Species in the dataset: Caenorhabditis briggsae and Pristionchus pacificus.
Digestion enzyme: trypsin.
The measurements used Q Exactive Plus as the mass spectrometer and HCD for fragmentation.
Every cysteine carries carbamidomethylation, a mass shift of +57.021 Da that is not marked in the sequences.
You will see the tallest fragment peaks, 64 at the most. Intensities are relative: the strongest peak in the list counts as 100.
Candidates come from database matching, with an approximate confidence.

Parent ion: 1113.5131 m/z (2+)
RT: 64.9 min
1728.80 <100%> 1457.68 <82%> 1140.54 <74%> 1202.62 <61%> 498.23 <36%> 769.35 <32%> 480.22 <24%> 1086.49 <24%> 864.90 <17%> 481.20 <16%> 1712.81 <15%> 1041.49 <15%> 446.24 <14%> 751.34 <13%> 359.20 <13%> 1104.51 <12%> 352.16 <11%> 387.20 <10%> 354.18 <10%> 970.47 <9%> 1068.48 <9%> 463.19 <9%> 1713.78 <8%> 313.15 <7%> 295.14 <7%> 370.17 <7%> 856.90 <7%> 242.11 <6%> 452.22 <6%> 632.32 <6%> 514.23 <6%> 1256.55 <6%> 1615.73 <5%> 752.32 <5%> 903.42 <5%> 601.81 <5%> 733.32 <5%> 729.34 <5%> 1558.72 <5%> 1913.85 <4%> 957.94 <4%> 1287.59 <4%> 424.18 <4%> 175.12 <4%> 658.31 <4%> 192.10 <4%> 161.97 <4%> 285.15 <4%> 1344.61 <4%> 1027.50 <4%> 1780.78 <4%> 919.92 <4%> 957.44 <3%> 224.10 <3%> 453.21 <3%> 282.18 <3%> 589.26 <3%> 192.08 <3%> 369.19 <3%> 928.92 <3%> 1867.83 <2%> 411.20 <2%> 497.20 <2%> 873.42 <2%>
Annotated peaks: 175.12 y1, 359.20 y3, 446.24 y4, 632.32 y5, 873.42 y8, 970.47 y9, 1027.50 y10, 1140.54 y11, 1287.59 y12, 1457.68 y14, 729.34 y14++, 1558.72 y15, 1615.73 y16, 1728.80 y17, 864.90 y17++, 928.92 y18++, 1913.85 y19, 957.44 y19++, 1041.49 y21++, 242.11 b3, 313.15 b4, 370.17 b5, 498.23 b6, 769.35 b9, 1086.49 b12, 1256.55 b14, 1780.78 b19, 1867.83 b20, 919.92 y18-H2O++, 224.10 b3-H2O, 295.14 b4-H2O, 352.16 b5-H2O, 480.22 b6-H2O, 481.20 b6-NH3, 751.34 b9-H2O, 752.32 b9-NH3, 1068.48 b12-H2O, 285.15 a4, 1104.51 p-H2O++, 354.18 PAGQ internal, 589.26 P[Oxidation]GTP[Oxidation]GF internal, 957.94 y19++ 13C
Suggested sequence: SGPAGQP[Oxidation]GTP[Oxidation]GFP[Oxidation]GPP[Oxidation]GAWSPSR
Reliability: more likely than not